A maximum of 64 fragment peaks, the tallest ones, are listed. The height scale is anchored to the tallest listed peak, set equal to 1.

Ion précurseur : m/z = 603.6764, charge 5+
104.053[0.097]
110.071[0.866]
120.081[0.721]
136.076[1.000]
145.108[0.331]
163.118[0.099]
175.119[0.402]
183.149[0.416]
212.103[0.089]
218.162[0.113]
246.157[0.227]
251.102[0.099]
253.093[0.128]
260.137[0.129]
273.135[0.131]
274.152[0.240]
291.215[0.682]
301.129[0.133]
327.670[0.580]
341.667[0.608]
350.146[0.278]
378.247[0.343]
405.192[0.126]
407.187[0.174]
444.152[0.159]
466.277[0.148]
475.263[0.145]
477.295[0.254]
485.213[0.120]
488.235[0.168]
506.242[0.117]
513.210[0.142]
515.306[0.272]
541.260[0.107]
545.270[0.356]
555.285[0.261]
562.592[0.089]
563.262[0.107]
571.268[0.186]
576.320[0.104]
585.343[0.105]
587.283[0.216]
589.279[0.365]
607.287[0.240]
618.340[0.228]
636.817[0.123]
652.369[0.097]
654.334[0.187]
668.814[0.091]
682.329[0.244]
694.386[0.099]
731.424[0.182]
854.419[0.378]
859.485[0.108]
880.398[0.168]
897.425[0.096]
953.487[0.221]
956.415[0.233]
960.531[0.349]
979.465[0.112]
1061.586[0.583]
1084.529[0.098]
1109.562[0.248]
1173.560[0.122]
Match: (itraq4)-EMTTFSDYPIPDHYPNYM(ox)HHSK(itraq4)
P(correct): 0.99
Mods: an iTRAQ 4-plex tag on the N-terminus, oxidation on M18 and an iTRAQ 4-plex tag on K22 | Theoretical neutral mass: 3013.3618 Da | Bonds covered: 12 of 21 | Precursor neutral mass: 3013.346 Da | Order taken from the database: F5-D7, Y8-I10, P11-H13, P15-M18
Peak assignments:
291.215 y1+
378.247 y2+
515.306 y3+
652.369 y4+
1173.560 y8+
587.283 y8++
668.814 y9++
562.592 y12+++
274.152 b1+
405.192 b2+
506.242 b3+
607.287 b4+
956.415 b7+
1109.562 y8-CH4SO+
555.285 y8-CH4SO++
636.817 y9-CH4SO++
488.235 b3-H2O+
589.279 b4-H2O+
246.157 a1+
212.103 int(PN)
253.093 int(DH)
273.135 int(HY-CO)
301.129 int(HY)
350.146 int(PDH)
513.210 int(PDHY)
104.053 Imm-M
110.071 Imm-H
120.081 Imm-F
136.076 Imm-Y
145.108 whole tag

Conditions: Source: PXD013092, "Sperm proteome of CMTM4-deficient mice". The biological source of the sample is Mus musculus. Recorded for this sample: material: sperm; itraq mix: Cmtm4 knockout and wild type. Digestion was done with trypsin. Run on Q Exactive.